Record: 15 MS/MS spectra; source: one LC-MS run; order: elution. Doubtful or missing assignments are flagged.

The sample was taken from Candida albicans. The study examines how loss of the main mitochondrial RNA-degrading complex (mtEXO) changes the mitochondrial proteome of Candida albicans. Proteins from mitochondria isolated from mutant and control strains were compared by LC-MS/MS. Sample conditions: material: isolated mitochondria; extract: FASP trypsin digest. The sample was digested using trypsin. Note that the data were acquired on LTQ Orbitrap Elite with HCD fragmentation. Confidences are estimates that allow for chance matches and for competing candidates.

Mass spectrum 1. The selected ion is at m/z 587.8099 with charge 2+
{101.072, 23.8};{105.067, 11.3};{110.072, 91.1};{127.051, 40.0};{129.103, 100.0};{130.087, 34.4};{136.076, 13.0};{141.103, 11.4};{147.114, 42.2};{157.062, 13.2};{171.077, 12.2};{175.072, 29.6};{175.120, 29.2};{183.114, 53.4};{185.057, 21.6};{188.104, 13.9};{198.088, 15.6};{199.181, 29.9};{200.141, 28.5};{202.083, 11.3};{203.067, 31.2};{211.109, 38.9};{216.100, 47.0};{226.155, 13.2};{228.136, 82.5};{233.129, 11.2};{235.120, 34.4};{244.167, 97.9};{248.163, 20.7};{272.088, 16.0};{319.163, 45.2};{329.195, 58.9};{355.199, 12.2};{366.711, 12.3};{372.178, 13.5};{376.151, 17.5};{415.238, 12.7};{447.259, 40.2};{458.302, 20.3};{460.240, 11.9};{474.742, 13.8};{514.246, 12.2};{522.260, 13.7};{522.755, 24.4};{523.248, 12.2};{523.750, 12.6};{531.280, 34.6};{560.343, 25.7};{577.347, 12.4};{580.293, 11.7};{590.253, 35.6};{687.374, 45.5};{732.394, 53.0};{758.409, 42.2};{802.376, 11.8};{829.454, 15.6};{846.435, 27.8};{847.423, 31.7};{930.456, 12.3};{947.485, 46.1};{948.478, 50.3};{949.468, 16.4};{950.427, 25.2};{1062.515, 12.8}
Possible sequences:
1) LNTNGDIKGDK | 0.99
Assigned peaks:
129.10: y1-H2O
228.14: b2
732.39: y7
947.49: y9
319.16: y3
147.11: y1
447.26: y4
211.11: b2-NH3
130.09: y1-NH3
200.14: a2
846.44: y8
560.34: y5
522.76: y10-NH3++
522.26: y10-H2O++
930.46: y9-NH3

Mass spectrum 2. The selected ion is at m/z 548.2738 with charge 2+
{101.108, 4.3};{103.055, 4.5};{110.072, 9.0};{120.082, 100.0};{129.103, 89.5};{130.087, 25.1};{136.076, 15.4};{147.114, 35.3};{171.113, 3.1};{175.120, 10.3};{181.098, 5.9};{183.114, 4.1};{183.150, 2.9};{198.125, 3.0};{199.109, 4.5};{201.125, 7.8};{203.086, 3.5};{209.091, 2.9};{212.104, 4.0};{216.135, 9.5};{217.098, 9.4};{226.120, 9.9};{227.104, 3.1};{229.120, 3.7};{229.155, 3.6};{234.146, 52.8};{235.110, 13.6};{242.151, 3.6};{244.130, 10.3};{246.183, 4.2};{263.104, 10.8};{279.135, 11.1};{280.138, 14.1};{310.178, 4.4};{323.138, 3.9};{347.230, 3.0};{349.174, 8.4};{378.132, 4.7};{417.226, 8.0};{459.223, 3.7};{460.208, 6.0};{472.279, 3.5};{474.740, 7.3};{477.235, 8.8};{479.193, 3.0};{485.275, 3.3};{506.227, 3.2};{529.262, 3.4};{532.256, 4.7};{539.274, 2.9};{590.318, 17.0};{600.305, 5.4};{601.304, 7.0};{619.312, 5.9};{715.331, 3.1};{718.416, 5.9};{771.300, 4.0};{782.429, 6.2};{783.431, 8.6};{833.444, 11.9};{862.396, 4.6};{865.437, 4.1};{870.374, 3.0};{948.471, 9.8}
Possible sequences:
1) FDDKLQDSK | 0.99
Assigned peaks:
120.08: immonium F
129.10: y1-H2O
234.15: y2
147.11: y1
130.09: y1-NH3
590.32: y5
235.11: a2
833.44: y7
263.10: b2
244.13: internal DK
948.47: y8
216.14: y2-H2O
477.24: y4
349.17: y3
417.23: y7++
474.74: y8++
601.30: b5-H2O
460.21: y4-NH3
619.31: b5
718.42: y6
378.13: b3
862.40: b7
101.11: immonium K
459.22: y4-H2O
242.15: internal LQ
485.28: internal DKLQ
506.23: b4
539.27: p-H2O++

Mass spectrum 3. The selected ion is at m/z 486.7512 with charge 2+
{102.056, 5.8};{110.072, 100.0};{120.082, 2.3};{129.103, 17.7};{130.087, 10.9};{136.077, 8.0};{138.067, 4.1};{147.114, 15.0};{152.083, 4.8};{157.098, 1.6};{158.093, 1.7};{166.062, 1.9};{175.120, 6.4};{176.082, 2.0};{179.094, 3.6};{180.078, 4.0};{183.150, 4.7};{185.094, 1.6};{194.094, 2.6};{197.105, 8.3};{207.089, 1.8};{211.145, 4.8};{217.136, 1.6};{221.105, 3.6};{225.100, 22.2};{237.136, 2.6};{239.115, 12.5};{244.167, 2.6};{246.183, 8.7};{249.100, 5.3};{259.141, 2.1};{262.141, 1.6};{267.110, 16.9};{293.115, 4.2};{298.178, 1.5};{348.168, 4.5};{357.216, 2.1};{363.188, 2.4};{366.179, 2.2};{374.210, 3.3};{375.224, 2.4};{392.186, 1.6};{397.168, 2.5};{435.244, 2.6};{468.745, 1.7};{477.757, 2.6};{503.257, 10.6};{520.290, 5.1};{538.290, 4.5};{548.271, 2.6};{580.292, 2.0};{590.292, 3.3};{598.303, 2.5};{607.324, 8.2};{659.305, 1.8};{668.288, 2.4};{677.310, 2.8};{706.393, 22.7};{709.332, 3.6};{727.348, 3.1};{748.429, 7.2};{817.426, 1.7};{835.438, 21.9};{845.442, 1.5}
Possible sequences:
1) HEVSPFTR | 0.99
Assigned peaks:
110.07: immonium H
706.39: y6
835.44: y7
267.11: b2
239.12: a2
607.32: y5
175.12: y1
102.06: immonium E
249.10: b2-H2O
520.29: y4
348.17: b3-H2O
590.29: y5-NH3
120.08: immonium F
366.18: b3
259.14: y2-NH3
817.43: y7-H2O
158.09: y1-NH3
185.09: internal SP
157.10: internal SP-CO
Apparently also in the isolation window: VHC[+57.0215]VDGIEANTDK (3+), giving y1 147.11, b2 237.14, y2 262.14, y3 363.19, b3 397.17, y5 548.27, b6 668.29, y6 677.31

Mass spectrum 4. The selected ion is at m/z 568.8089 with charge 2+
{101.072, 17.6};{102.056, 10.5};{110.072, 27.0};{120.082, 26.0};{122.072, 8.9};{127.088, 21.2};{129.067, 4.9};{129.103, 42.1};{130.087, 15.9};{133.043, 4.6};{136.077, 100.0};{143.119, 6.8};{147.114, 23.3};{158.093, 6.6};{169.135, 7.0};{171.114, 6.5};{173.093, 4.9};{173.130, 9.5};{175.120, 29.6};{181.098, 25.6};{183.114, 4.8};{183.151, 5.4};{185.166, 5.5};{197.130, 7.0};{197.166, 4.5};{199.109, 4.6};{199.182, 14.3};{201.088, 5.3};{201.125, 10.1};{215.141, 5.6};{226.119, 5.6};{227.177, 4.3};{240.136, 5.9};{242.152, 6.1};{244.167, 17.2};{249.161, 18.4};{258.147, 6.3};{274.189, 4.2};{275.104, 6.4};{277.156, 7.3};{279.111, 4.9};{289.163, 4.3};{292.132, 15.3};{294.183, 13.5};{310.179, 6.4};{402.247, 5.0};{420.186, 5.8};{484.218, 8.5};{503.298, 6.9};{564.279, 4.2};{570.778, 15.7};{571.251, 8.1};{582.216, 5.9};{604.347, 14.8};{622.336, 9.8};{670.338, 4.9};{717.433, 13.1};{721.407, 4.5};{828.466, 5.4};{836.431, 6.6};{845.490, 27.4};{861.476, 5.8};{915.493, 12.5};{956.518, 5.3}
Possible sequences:
1) YQQLTTLNR | 0.99
Assigned peaks:
136.08: immonium Y
175.12: y1
845.49: y7
101.07: immonium Q
292.13: b2
604.35: y5
717.43: y6
503.30: y4
158.09: y1-NH3
275.10: b2-NH3
420.19: b3
828.47: y7-NH3
956.52: y8-NH3
402.25: y3
289.16: y2

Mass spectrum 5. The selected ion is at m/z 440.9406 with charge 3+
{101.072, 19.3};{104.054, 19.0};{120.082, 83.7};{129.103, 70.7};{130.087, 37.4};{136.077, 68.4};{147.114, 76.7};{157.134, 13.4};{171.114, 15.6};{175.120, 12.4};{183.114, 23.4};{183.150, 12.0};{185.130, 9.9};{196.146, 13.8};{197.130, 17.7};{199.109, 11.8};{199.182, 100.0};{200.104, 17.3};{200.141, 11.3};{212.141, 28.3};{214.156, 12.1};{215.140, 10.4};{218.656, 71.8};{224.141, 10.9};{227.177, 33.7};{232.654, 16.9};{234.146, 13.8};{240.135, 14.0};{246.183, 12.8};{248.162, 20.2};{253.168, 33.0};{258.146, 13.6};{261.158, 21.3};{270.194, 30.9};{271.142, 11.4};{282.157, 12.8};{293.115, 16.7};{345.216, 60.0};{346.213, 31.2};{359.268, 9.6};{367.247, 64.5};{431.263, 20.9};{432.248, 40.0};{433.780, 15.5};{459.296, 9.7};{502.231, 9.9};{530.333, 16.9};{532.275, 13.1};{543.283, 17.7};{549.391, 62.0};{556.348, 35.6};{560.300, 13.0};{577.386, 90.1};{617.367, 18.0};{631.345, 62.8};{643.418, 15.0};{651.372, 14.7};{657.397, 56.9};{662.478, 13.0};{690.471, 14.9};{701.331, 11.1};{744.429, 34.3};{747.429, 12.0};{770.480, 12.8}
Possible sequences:
1) IRPPIIAQSPTK | 0.99
Assigned peaks:
577.39: b5
147.11: y1
129.10: y1-H2O
367.25: b3
631.35: y6
549.39: a5
345.22: y3
432.25: y4
130.09: y1-NH3
744.43: y7
253.17: b2-NH3
270.19: b2
248.16: y2
101.07: immonium Q
543.28: y5-NH3
232.65: b4++
690.47: b6
662.48: a6
175.12: b3-H2O++
224.14: b4-NH3++

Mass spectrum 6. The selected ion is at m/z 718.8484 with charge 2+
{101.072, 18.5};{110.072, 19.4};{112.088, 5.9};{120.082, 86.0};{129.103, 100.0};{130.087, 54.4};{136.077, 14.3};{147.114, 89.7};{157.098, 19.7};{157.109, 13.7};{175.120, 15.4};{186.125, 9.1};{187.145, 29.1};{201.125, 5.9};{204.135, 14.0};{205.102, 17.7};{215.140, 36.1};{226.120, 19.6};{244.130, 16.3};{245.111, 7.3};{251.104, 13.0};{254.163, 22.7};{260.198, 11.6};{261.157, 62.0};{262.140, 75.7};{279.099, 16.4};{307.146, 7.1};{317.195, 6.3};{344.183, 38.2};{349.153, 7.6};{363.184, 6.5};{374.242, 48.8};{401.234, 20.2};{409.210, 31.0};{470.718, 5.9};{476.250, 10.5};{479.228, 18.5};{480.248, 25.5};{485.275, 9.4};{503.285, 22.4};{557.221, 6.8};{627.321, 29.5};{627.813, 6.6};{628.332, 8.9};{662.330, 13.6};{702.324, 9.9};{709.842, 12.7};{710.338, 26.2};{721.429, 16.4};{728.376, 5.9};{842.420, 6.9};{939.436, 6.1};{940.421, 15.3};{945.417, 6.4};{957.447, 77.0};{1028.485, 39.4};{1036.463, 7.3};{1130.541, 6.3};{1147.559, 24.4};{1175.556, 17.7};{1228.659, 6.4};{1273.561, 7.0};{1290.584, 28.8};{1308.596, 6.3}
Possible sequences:
1) RPFPETNDAFDK | 0.99
Assigned peaks:
129.10: y1-H2O
147.11: y1
120.08: immonium F
957.45: b8
262.14: y2
130.09: y1-NH3
1028.49: b9
409.21: y3
1290.58: b11
710.34: p-NH3++
480.25: y4
1147.56: a10
254.16: b2
401.23: b3
479.23: b8++
1175.56: b10
244.13: y2-H2O
940.42: b8-NH3
709.84: p-H2O++
1036.46: y9
245.11: y2-NH3
1273.56: b11-NH3
842.42: b7
557.22: internal PETND
939.44: b8-H2O
112.09: immonium R-NH3
470.72: b8-NH3++
728.38: b6

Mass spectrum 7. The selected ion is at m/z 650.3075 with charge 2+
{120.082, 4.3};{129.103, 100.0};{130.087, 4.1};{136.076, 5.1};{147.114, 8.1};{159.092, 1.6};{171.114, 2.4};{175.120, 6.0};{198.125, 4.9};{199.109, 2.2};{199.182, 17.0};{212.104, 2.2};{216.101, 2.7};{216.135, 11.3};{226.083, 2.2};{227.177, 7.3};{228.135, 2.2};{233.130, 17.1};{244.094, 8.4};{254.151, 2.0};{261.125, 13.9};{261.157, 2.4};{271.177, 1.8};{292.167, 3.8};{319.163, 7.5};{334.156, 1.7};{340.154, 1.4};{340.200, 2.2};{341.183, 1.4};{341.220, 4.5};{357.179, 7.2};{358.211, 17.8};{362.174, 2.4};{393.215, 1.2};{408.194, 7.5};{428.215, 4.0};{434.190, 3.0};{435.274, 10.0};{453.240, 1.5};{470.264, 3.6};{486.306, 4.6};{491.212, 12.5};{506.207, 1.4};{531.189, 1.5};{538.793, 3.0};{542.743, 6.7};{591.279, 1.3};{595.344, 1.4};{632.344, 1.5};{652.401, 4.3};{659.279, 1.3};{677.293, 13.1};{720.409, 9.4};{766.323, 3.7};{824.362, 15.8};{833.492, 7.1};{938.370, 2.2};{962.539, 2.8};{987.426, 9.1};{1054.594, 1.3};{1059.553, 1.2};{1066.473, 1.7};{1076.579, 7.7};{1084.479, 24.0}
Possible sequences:
1) SKPYFWGDGDK | 0.99
Assigned peaks:
129.10: y1-H2O
1084.48: y9
824.36: y7
677.29: y6
491.21: y5
216.14: b2
987.43: y8
147.11: y1
319.16: y3
408.19: internal PYF
542.74: y9++
136.08: immonium Y
198.13: b2-H2O
120.08: immonium F
130.09: y1-NH3
766.32: internal PYFWGD
434.19: y4
199.11: b2-NH3
1066.47: y9-H2O
159.09: immonium W
506.21: internal FWGD
659.28: y6-H2O

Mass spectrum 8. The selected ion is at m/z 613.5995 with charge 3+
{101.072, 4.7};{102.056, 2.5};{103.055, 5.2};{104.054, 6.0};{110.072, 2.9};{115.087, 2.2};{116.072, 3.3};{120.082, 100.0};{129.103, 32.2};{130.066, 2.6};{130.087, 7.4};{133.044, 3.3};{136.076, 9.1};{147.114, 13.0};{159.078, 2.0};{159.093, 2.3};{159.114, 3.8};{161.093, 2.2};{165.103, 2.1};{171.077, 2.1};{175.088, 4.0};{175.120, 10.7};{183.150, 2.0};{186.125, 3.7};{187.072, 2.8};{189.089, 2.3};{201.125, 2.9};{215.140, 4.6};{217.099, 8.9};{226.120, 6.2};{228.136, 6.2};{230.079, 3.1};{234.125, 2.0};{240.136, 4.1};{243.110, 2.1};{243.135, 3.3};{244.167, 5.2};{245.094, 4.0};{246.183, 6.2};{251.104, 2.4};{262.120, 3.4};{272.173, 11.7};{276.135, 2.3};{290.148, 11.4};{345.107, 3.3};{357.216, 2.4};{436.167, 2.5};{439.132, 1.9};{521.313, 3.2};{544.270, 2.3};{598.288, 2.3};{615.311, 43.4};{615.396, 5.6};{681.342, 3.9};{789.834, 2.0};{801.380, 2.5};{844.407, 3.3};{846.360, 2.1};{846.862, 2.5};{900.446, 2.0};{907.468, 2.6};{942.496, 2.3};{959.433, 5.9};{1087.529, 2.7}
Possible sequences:
1) FNDDMEKDYC[+57.0215]FQVK | 0.99
Assigned peaks:
120.08: immonium F
129.10: y1-H2O
147.11: y1
136.08: immonium Y
130.09: y1-NH3
228.14: internal QV
246.18: y2
104.05: immonium M
959.43: y7
101.07: immonium Q
245.09: b2-NH3
681.34: y5
262.12: b2
133.04: immonium C(cam)
844.41: y6
345.11: internal NDD
521.31: y4
230.08: internal ND
1087.53: y8
846.86: y13++ M+1
436.17: internal C[+57.0215]FQ
102.06: immonium E
357.22: y3-NH3
276.14: internal FQ
544.27: y8++
846.36: y13++
234.13: a2
439.13: internal DYC[+57.0215]

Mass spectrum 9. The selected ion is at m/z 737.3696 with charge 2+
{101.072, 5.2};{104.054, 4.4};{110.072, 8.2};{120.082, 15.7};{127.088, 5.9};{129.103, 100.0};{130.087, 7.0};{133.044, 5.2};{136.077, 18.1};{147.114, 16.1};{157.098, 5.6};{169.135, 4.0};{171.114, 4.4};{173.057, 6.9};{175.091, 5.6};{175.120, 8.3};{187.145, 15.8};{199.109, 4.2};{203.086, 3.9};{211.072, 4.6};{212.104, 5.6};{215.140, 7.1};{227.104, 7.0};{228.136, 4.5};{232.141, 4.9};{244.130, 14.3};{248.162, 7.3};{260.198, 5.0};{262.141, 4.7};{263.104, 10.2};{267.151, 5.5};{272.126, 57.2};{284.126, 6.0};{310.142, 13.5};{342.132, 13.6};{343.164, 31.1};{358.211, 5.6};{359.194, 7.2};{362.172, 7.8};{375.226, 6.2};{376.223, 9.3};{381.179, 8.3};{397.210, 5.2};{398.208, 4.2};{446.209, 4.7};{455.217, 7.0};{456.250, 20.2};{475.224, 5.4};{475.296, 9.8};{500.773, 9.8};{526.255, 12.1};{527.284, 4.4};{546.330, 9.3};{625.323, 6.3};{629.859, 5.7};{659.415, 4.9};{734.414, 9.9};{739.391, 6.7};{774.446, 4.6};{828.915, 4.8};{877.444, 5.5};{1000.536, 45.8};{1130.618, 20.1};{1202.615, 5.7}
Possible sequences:
1) DGVAMPEDIAVQTK | 0.99
Assigned peaks:
129.10: y1-H2O
272.13: b3
1000.54: y9
343.16: b4
147.11: y1
244.13: a3
342.13: internal PED
526.26: internal PEDIA
475.30: y4
500.77: y9++
376.22: y3
546.33: y5
248.16: y2
359.19: y3-NH3
455.22: internal PEDI
130.09: y1-NH3
173.06: b2
625.32: internal PEDIAV
1202.62: y11
358.21: y3-H2O
101.07: immonium Q
659.42: y6
774.45: y7
228.14: internal GVA
104.05: immonium M

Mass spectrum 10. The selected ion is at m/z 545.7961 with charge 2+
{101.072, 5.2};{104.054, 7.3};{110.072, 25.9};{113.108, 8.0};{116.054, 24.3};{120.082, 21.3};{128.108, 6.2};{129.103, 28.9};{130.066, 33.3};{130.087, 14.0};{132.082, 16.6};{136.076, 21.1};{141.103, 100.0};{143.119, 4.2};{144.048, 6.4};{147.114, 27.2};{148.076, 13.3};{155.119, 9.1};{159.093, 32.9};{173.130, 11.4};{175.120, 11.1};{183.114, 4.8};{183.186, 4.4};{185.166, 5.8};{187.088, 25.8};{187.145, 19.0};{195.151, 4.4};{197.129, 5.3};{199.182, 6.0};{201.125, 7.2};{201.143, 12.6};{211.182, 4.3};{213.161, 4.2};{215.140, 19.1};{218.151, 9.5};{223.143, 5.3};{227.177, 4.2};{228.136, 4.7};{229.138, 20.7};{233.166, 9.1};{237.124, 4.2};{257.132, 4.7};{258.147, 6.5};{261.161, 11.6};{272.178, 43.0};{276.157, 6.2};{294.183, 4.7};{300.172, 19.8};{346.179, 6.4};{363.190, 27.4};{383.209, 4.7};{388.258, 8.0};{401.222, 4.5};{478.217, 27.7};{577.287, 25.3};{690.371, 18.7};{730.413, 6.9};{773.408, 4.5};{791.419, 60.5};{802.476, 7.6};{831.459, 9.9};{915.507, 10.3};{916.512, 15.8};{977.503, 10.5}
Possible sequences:
1) LWTLVDSEK | 0.99
Assigned peaks:
791.42: y7
272.18: a2
159.09: immonium W
129.10: y1-H2O
478.22: y4
363.19: y3
147.11: y1
577.29: y5
300.17: b2
690.37: y6
130.09: y1-NH3
977.50: y8
258.15: y2-H2O
276.16: y2
383.21: b3-H2O
401.22: b3
773.41: y7-H2O

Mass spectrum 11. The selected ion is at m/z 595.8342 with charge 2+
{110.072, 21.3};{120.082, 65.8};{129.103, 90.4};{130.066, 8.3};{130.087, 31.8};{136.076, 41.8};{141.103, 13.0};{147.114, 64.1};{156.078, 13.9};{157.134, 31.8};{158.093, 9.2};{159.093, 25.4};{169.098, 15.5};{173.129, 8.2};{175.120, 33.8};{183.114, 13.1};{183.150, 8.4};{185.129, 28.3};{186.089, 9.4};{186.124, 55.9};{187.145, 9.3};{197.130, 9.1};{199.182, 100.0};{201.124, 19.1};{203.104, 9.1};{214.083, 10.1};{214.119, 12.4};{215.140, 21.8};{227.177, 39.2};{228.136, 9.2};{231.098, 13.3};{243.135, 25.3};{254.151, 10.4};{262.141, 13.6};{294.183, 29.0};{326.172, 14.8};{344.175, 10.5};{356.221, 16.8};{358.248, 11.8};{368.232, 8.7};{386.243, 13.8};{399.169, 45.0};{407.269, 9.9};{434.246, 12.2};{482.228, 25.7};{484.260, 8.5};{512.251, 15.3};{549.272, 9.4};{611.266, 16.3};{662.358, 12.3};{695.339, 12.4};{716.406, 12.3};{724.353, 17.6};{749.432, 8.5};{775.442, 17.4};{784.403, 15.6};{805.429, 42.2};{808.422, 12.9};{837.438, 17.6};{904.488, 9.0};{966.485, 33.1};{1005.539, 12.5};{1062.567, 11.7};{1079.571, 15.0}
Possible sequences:
1) KGTVPWDIFK | 0.99
Assigned peaks:
129.10: y1-H2O
120.08: immonium F
147.11: y1
186.12: b2
399.17: internal PWD
805.43: y6
130.09: y1-NH3
294.18: y2
159.09: immonium W
784.40: b7
169.10: b2-NH3
512.25: internal PWDI
386.24: b4
1005.54: y8
358.25: a4
1062.57: y9
407.27: y3
368.23: b4-H2O
484.26: internal TVPW
Apparently also in the isolation window: IIELLEGYDK (2+), giving b2 227.18, y2 262.14, b3 356.22, y4 482.23, y5 611.27, y6 724.35, y7 837.44, y8 966.49, y9 1079.57

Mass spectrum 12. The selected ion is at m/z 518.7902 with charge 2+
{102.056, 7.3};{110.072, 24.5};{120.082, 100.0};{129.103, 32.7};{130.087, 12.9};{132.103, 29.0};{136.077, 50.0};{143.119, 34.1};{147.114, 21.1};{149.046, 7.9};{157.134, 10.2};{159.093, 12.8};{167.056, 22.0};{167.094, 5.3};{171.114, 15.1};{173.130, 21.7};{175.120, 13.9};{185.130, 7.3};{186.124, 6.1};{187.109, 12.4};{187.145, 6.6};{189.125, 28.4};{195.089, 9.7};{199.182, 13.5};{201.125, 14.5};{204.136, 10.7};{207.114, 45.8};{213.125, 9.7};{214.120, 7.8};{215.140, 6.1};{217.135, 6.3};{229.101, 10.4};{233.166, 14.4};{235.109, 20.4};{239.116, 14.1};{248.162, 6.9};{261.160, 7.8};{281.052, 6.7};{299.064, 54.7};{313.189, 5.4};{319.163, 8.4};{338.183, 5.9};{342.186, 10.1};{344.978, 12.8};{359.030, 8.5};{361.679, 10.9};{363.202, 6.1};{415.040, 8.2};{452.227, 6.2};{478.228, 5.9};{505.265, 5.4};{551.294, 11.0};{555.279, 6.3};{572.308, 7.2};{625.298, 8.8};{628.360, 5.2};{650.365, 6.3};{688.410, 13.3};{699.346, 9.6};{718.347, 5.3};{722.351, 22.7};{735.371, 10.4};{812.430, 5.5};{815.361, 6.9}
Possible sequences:
1) KSLENYLGL | 0.90
Assigned peaks:
136.08: immonium Y
132.10: y1
189.13: y2
171.11: y2-H2O
735.37: b6
102.06: immonium E
572.31: b5
555.28: b5-NH3
718.35: b6-NH3

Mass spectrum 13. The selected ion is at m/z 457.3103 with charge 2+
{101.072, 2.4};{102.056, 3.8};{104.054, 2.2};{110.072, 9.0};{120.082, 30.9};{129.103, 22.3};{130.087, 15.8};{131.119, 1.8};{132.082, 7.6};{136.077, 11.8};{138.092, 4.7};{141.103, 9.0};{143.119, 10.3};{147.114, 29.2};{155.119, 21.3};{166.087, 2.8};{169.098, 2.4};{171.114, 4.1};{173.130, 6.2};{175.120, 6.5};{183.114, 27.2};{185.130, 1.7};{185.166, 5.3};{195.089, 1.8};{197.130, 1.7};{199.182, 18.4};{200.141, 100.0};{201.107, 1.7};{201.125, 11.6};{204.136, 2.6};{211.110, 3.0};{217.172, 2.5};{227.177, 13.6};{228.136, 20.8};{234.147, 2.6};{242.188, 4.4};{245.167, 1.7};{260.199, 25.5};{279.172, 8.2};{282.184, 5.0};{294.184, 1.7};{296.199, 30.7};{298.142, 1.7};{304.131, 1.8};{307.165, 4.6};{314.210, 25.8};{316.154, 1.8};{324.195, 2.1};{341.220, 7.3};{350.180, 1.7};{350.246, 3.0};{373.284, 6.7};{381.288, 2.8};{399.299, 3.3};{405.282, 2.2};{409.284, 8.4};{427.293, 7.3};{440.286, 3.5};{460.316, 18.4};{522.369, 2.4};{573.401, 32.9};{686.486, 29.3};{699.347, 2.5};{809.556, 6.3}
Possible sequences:
1) NLILSILK | 0.99
Assigned peaks:
200.14: a2
573.40: y5
296.20: internal ILS-H2O
686.49: y6
147.11: y1
183.11: internal LS-H2O
314.21: internal ILS
260.20: y2
129.10: y1-H2O
228.14: b2
199.18: internal LI-CO
460.32: y4
130.09: y1-NH3
227.18: internal LI
201.13: internal LS
427.29: internal LILS
341.22: b3
373.28: y3
173.13: internal LS-CO
242.19: y2-H2O
211.11: b2-NH3
324.20: b3-NH3

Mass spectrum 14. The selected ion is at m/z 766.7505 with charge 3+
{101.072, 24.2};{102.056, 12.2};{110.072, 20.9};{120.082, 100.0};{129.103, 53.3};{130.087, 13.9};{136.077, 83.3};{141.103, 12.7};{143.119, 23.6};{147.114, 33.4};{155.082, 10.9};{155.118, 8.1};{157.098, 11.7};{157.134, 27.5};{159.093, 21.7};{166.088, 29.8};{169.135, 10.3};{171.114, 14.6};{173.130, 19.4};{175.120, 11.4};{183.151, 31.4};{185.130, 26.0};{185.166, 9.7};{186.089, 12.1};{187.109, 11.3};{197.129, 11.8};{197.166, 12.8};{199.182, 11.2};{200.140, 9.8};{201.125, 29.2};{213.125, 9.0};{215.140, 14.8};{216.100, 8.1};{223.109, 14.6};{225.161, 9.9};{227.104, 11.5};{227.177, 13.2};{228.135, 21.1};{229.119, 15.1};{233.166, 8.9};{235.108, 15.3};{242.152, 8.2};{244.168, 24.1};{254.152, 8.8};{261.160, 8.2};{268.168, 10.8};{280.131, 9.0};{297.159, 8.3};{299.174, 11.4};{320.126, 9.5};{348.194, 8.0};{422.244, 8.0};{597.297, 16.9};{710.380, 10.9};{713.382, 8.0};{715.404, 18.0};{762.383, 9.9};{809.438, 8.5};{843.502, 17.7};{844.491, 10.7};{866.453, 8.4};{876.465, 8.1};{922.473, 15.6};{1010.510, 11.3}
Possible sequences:
1) YPEPSKEAIDLLNLAIESAPK | 0.60
Assigned peaks:
136.08: immonium Y
129.10: y1-H2O
147.11: y1
244.17: y2
715.40: y7
130.09: y1-NH3
102.06: immonium E

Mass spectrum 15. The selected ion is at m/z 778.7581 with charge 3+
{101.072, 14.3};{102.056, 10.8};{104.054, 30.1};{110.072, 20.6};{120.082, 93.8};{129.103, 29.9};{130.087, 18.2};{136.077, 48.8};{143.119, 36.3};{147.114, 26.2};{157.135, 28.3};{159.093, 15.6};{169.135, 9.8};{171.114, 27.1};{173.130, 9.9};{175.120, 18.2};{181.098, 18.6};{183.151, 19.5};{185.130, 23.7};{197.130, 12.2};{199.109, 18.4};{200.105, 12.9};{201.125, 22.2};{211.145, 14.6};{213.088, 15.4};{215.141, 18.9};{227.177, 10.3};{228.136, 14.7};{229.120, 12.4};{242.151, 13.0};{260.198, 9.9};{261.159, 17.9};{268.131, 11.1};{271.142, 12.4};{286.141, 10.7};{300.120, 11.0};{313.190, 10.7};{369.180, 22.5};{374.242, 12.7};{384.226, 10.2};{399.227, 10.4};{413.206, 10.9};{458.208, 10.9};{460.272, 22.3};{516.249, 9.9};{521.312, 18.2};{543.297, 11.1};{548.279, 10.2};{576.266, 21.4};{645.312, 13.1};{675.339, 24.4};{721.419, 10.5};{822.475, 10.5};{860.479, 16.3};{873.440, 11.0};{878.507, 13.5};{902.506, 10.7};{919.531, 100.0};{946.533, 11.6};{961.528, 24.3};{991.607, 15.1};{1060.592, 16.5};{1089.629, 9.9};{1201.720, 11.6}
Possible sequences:
1) GIPDSLYVPTMAGIPTSLFLNK | 0.90
Assigned peaks:
919.53: y8
120.08: immonium F
136.08: immonium Y
143.12: a2
104.05: immonium M
129.10: y1-H2O
171.11: b2
147.11: y1
675.34: internal PDSLYV
460.27: y8++
201.13: internal SL
576.27: internal PDSLY
183.15: internal IP-CO
181.10: internal PT-H2O
199.11: internal PT
130.09: y1-NH3
521.31: y4
261.16: y2
213.09: internal PD
228.14: internal LN
211.15: internal IP
242.15: internal AGI
374.24: y3
197.13: internal VP
268.13: internal PTS-H2O
300.12: internal PDS
458.21: internal PTMAG
413.21: internal IPDS
286.14: internal PTS
902.51: y8-NH3
721.42: y6
822.48: y7
399.23: internal IPTS
173.13: internal SL-CO
1089.63: y10
169.14: internal VP-CO